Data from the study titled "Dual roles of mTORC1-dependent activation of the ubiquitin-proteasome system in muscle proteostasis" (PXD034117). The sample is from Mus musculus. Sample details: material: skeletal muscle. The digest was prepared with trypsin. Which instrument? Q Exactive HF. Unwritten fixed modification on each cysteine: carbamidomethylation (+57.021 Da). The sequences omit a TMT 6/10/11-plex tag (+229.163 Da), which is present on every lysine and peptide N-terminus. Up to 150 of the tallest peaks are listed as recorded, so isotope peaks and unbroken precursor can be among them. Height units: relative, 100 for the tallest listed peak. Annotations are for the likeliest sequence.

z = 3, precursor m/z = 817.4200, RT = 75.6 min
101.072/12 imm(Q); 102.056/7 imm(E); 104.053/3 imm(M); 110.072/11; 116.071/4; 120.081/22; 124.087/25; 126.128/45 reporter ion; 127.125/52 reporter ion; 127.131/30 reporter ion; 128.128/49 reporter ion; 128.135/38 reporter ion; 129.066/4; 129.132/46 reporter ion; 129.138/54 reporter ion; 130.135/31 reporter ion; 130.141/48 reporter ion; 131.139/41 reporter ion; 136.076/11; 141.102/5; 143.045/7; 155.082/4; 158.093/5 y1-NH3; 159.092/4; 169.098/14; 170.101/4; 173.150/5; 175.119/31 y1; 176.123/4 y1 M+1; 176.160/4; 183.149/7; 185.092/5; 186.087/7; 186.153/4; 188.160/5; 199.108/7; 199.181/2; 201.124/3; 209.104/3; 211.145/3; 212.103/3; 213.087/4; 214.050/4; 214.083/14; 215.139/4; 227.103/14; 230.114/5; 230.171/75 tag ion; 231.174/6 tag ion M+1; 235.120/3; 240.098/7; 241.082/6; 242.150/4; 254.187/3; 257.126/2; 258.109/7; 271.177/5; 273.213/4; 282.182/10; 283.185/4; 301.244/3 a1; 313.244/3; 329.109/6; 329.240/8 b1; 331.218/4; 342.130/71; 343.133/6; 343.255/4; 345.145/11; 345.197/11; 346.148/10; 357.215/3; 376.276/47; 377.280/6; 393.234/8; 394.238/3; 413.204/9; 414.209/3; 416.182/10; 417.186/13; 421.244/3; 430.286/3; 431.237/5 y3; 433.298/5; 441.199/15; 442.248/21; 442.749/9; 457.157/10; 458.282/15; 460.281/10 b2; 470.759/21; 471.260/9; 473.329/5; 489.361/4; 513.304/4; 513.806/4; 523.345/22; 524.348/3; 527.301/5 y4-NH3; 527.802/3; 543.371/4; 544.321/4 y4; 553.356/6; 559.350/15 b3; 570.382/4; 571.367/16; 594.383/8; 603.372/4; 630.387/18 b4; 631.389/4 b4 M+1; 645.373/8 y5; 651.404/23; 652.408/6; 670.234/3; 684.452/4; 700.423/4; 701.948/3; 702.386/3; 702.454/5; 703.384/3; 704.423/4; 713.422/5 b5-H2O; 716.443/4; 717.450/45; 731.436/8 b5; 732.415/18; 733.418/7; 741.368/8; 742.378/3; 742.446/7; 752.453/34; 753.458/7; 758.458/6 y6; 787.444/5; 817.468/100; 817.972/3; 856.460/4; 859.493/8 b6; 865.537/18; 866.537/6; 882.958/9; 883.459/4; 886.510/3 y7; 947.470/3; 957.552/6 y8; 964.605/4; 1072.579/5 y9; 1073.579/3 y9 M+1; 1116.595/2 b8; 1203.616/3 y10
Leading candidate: VMVATQQEMMDAQLTLQQR
Confidence: 0.99
Intensity explained: 40%
Bonds covered: 16 of 18
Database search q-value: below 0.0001
Source protein: NADH dehydrogenase [ubiquinone] 1 beta subcomplex subunit 7 (Ndufb7, Q9CR61)
Taxon: Mus musculus
Observed mass: 2449.238 Da